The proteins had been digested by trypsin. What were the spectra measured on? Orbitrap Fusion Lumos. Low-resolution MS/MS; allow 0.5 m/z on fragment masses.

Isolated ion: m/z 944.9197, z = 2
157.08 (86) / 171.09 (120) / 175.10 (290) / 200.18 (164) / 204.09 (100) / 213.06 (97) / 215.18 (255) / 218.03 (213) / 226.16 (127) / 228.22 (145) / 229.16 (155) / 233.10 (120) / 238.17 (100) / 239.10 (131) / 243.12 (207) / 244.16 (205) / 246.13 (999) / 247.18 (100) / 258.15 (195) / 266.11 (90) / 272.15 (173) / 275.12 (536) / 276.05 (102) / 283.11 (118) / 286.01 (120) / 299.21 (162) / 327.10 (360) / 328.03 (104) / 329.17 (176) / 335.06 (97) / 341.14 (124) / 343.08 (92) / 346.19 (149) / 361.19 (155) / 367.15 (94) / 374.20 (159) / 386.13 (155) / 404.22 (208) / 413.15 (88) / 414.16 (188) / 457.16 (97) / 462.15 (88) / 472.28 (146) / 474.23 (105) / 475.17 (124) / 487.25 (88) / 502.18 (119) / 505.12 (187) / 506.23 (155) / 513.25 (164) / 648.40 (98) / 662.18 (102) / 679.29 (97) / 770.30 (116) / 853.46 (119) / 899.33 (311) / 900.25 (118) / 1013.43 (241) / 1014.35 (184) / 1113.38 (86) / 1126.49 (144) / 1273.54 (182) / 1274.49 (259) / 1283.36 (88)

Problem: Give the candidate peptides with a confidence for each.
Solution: LEC(cam)GGVFINGYC(cam)ASDAR, 0.99

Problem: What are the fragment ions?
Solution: 246.13 y2; 899.33 y8; 175.10 y1; 215.18 a2; 1013.43 y9; 243.12 b2; 1014.35 y9 iso1; 1273.54 y11; 229.16 y2-NH3; 361.19 y3; 228.22 y2-H2O; 1126.49 y10; 502.18 y5-NH3; 900.25 y8 iso1; 679.29 y6; 157.08 y1-H2O

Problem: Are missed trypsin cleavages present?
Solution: No missed cleavages.

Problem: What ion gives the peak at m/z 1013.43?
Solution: That's y9 at m/z 1013.43, in other words the last 9 residues (NGYCASDAR), charge 1+.